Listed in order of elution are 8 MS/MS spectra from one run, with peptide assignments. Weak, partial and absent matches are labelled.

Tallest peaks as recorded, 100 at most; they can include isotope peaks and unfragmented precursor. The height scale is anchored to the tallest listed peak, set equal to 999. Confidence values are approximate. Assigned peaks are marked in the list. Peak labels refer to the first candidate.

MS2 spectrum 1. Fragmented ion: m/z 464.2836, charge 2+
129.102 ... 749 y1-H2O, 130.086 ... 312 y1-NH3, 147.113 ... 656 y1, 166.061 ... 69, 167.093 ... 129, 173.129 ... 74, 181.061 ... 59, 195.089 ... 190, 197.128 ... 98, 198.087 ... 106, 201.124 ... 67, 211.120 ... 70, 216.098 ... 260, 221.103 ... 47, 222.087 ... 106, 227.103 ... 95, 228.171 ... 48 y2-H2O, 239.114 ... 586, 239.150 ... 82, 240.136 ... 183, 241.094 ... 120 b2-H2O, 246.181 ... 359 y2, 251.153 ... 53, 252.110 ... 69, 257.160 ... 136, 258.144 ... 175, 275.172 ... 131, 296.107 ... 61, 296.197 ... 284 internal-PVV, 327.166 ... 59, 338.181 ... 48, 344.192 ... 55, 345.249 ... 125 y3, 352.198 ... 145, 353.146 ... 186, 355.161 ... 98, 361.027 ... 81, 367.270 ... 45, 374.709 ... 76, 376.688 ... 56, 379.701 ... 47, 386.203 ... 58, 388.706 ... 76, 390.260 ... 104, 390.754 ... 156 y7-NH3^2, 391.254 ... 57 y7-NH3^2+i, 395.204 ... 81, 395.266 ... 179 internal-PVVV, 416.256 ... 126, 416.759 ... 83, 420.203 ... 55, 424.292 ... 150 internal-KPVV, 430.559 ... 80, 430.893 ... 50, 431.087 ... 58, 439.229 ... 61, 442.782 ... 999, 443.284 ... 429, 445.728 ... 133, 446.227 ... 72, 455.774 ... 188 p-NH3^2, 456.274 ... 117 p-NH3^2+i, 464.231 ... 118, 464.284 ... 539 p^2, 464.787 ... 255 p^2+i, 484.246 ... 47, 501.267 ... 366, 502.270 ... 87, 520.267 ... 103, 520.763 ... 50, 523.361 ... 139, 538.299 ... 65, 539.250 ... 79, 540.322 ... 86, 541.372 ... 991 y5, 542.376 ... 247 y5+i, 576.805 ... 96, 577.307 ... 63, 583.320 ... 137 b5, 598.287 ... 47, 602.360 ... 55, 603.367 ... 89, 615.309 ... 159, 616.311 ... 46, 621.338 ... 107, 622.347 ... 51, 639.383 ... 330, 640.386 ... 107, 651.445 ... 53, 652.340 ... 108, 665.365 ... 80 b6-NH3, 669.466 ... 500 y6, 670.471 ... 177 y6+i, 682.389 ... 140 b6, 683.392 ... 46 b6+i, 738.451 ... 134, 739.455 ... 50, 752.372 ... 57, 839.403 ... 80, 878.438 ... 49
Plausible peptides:
* (carb)-SQKPVVVK [0.90]
Mass error: -2.4 ppm | Share of listed intensity explained: 42% | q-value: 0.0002 | Organism: Mus musculus

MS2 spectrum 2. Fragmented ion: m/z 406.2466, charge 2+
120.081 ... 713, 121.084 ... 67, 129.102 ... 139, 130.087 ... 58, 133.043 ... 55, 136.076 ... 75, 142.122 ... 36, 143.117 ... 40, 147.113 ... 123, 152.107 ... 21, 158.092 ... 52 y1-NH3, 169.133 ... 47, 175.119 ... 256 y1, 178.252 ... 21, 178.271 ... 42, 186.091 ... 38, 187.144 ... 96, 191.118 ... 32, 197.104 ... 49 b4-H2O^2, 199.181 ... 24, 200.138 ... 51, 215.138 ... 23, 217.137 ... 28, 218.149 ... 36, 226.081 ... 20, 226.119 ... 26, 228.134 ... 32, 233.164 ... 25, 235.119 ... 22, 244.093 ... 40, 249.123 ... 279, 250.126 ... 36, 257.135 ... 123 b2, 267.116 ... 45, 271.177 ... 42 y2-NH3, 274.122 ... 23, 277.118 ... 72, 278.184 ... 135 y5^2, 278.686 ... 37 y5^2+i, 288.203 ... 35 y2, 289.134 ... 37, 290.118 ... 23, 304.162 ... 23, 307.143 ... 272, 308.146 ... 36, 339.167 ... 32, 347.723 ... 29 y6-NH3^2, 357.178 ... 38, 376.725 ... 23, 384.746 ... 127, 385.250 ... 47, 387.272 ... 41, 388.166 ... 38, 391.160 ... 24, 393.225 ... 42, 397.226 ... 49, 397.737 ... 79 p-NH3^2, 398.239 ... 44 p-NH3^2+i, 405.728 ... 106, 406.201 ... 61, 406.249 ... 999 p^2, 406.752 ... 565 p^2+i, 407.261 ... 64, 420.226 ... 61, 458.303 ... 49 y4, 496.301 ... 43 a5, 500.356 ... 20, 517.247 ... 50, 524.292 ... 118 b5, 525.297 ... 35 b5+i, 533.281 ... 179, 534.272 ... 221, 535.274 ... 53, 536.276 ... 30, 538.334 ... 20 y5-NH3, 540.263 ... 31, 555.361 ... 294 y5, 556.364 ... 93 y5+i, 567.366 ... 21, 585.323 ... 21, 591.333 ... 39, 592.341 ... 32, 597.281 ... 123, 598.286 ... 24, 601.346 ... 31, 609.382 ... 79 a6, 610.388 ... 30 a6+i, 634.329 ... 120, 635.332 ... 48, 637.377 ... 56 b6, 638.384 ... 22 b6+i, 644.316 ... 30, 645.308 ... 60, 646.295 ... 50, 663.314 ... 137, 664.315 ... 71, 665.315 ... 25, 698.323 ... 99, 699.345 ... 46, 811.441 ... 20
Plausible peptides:
* (carb)-GRPGIIR [0.75]

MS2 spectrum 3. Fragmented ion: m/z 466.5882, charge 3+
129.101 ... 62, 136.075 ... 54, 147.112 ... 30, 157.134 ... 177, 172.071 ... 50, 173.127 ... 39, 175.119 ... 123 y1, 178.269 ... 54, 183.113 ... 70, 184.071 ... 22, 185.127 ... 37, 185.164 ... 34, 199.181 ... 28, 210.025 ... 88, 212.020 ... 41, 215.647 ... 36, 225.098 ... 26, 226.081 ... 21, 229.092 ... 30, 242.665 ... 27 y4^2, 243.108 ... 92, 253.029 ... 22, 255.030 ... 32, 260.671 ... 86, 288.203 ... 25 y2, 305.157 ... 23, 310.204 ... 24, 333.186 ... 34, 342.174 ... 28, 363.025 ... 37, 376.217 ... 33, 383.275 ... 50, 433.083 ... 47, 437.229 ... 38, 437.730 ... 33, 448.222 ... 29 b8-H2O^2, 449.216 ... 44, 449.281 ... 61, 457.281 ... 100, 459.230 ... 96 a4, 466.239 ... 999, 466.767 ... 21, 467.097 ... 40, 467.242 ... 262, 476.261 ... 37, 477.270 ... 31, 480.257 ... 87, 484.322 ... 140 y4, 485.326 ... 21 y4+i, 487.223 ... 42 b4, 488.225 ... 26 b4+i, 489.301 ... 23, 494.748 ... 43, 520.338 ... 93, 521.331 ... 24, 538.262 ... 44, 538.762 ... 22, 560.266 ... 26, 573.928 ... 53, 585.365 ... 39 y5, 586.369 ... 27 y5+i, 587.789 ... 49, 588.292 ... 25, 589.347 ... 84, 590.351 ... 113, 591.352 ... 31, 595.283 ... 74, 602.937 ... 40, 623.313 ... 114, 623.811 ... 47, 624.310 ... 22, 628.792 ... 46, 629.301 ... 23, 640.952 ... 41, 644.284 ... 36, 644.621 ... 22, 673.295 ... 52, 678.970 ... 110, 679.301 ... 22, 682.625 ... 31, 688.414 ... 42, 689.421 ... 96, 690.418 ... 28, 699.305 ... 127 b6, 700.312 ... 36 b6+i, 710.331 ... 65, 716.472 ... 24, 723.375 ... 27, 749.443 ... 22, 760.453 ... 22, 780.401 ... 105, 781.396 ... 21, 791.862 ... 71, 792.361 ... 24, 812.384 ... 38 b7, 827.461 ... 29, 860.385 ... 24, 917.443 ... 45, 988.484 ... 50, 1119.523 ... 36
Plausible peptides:
* ERSNPDITPVLR via the M+1 peak [0.75]

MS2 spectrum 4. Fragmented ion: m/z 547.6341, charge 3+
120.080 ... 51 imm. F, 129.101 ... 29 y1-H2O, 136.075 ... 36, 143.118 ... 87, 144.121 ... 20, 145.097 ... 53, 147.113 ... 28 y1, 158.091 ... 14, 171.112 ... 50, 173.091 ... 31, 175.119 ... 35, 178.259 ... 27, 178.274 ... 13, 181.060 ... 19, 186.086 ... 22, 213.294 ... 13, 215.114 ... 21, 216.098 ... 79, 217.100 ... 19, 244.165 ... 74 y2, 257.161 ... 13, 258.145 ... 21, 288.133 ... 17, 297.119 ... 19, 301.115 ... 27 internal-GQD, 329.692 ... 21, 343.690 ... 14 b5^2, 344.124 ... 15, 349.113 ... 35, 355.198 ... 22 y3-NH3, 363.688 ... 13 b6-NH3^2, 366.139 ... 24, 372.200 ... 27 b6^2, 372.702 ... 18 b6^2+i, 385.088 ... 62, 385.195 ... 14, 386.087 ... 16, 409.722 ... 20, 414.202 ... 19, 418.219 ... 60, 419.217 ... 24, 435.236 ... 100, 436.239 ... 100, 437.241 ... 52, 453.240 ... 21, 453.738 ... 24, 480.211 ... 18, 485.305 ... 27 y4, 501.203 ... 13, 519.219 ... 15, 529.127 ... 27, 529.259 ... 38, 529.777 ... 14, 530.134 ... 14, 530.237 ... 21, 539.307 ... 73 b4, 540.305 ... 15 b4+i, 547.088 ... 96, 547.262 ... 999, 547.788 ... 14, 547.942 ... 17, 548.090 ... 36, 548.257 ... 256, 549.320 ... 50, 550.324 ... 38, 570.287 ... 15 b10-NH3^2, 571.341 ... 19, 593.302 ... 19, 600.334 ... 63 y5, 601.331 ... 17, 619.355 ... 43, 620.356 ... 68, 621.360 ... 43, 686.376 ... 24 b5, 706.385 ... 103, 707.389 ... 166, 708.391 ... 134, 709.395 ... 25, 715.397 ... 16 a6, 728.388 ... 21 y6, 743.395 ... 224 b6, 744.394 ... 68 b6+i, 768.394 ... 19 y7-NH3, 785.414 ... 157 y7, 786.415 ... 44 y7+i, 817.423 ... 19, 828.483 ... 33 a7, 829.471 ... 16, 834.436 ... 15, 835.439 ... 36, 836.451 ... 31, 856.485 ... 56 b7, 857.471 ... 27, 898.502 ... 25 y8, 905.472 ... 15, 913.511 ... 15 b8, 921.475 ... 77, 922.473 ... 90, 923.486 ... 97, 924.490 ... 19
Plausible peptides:
* RPK(carb)NFGIGQDIQPK [0.55]
* (carb)-RPKNFGIGQDIQPK [0.30]
Organism: Mus musculus

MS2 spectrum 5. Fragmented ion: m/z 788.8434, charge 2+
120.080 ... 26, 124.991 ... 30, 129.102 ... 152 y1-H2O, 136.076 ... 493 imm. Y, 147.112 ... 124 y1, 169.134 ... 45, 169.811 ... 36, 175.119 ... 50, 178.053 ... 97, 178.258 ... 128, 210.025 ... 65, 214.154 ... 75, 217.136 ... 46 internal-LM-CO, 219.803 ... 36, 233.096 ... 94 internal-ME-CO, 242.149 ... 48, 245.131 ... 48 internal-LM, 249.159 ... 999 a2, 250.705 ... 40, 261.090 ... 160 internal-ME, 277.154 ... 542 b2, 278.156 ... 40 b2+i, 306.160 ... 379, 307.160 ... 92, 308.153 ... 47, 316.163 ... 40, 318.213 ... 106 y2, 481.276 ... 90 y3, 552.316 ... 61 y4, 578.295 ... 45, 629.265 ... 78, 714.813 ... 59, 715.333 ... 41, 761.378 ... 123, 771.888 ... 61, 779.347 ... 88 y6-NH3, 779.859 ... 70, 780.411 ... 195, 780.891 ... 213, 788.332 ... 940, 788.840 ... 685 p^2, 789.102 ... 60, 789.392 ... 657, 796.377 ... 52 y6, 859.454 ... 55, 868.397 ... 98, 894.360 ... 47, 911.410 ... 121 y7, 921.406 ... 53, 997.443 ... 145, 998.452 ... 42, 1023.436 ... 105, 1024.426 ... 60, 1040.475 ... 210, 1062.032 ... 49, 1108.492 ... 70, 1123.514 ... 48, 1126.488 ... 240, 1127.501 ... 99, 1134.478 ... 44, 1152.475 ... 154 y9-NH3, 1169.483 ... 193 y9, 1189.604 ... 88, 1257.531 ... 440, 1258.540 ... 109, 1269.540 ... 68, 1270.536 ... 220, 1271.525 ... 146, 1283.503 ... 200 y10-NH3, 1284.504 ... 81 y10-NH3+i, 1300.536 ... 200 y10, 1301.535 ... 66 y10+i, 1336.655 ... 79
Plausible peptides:
* YLMEEDEDAYK(carb)K [0.90]
Mass error: -2.6 ppm | Share of listed intensity explained: 43% | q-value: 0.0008 | Organism: Mus musculus

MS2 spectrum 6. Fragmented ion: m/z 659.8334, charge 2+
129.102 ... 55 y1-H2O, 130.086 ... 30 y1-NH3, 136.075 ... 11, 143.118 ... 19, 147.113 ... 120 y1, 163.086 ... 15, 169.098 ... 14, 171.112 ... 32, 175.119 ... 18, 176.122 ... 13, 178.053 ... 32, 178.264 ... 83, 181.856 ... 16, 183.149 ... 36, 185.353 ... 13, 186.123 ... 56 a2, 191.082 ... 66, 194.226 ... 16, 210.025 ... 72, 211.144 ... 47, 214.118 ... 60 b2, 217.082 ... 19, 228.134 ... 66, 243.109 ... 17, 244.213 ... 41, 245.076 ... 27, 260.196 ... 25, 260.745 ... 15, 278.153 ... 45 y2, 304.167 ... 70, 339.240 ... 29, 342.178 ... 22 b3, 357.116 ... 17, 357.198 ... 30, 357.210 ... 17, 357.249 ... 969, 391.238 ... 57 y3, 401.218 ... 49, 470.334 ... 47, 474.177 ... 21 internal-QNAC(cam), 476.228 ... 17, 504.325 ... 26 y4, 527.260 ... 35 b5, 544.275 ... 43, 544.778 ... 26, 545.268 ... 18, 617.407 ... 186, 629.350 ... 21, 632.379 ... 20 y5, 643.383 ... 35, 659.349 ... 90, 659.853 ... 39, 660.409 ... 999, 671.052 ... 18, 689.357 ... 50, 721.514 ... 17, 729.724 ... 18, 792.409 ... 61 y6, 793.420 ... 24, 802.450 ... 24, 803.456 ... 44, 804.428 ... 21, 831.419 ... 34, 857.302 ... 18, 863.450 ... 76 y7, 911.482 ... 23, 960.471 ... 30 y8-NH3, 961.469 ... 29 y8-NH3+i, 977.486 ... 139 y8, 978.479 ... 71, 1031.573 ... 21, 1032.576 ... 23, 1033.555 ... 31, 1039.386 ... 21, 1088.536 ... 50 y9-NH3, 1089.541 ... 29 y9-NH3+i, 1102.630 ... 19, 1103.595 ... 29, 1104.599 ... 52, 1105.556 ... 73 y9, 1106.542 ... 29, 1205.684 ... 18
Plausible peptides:
* (carb)-AVQNAC(cam)QILMK [0.85]
Mass error: -0.8 ppm | Share of listed intensity explained: 20% | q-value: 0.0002 | Organism: Mus musculus

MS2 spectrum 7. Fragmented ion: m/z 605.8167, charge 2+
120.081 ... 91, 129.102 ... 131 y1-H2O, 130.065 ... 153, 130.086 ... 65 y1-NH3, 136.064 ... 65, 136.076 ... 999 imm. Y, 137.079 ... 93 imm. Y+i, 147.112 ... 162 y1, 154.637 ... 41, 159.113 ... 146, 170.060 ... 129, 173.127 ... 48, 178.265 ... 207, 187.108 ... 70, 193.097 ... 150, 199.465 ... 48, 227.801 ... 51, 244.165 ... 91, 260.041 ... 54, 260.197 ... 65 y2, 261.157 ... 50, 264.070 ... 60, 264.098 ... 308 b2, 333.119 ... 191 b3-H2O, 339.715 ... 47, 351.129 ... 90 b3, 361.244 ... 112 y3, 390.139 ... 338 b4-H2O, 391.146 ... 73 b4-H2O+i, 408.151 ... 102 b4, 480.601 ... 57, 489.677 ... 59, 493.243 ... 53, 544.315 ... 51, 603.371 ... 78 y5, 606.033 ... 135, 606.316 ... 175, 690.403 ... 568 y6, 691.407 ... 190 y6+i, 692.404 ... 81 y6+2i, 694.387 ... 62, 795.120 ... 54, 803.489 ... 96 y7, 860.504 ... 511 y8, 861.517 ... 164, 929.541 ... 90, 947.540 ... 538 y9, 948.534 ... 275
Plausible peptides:
* (carb)-GYSGISLETLK [0.75]

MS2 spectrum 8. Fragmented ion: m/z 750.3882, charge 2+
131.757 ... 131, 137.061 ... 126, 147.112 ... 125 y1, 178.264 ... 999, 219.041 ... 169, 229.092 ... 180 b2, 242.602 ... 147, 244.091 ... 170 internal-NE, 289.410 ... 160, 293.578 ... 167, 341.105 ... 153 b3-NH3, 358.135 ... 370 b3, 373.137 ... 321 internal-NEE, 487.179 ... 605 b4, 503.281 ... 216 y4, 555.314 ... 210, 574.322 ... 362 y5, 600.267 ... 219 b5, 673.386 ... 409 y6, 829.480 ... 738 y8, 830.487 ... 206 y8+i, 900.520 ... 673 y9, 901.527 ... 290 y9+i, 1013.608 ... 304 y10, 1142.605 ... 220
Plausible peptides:
* (carb)-ANEELAGVVAEVQK [0.90]
Mass error: -0.6 ppm | Share of listed intensity explained: 70% | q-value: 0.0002 | Organism: Mus musculus

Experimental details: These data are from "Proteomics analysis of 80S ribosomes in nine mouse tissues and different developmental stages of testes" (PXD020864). The sample is from Mus musculus. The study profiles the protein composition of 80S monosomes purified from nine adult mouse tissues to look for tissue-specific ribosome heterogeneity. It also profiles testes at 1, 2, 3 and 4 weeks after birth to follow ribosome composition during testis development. For digestion, trypsin was used. MS instrument: Orbitrap Fusion Lumos | fragmentation: HCD.